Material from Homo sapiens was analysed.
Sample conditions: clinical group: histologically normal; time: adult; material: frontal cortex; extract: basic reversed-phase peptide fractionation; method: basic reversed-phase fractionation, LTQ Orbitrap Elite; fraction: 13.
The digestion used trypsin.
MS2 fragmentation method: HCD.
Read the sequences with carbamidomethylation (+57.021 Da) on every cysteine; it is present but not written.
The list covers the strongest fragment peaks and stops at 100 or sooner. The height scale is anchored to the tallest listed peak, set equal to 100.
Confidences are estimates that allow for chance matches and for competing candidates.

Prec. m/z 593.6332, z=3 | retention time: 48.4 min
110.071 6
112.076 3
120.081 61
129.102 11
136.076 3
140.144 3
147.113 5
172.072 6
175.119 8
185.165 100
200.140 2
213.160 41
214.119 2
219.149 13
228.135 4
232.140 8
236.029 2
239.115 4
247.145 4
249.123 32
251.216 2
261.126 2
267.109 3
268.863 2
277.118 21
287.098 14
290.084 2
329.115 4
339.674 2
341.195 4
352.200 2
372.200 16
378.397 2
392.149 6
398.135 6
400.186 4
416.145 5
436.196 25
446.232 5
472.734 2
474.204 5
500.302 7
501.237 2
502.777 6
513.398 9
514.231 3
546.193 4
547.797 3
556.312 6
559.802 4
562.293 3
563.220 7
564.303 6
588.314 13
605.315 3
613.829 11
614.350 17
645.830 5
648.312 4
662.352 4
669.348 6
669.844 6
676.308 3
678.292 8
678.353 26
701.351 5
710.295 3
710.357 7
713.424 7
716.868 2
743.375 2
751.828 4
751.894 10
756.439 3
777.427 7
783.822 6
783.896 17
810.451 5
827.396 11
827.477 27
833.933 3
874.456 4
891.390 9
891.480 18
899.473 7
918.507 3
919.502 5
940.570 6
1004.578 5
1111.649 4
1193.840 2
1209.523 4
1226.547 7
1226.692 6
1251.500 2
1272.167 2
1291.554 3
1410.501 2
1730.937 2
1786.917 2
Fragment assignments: 185.165: a2 | 120.081: F immonium | 213.160: b2 | 436.196: y4 | 372.200: y4-CH4SO | 287.098: internal-DGN | 232.140: y2 | 175.119: y1 | 502.777: y9++ | 392.149: internal-FED | 564.303: y5 | 446.232: y8++ | 416.145: internal-EDGN | 400.186: internal-DGNI | 339.674: y6++
Peptide call: IVFEDGNINVNKGM(ox)GR
Probability correct: 99%
Could also be: none close
Mods: oxidation on M14
Chemical formula: C75H123N23O25S
Theoretical neutral mass: 1777.8781 Da
Error: -0.2 ppm
From protein: Dihydropyrimidinase-related protein 1 (CRMP1, Q14194)
Precursor neutral mass: 1777.878 Da